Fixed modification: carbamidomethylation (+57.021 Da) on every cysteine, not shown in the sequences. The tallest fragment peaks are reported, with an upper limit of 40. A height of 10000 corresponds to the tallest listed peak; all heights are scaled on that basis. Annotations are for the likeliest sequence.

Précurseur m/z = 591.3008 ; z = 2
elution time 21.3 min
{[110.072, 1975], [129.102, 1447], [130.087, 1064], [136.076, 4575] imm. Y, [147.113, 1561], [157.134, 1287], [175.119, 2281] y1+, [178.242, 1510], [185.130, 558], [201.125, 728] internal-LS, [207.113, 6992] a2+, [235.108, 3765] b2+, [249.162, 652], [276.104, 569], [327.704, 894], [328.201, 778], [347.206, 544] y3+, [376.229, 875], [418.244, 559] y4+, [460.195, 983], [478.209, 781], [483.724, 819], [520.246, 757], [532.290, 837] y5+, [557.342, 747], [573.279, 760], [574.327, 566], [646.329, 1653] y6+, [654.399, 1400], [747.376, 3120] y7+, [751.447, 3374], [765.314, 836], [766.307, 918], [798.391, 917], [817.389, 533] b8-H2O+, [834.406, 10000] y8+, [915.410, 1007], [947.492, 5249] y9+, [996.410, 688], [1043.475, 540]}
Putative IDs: {"AYLSTNNATAR": "very high"}
Calculated mass: 1180.5836 Da; Precursor error: +2.9 ppm; Backbone bonds with an ion: 8 of 10; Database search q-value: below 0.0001; Measured neutral mass: 1180.587 Da; Stretches of unproven order: A1-Y2, T9-A10

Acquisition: The origin of the sample is Moorella thermoacetica ATCC 39073. Sample conditions: strain: ATCC 39073. The proteins were cleaved with trypsin. Recorded with HCD fragmentation (instrument: Orbitrap Fusion Lumos).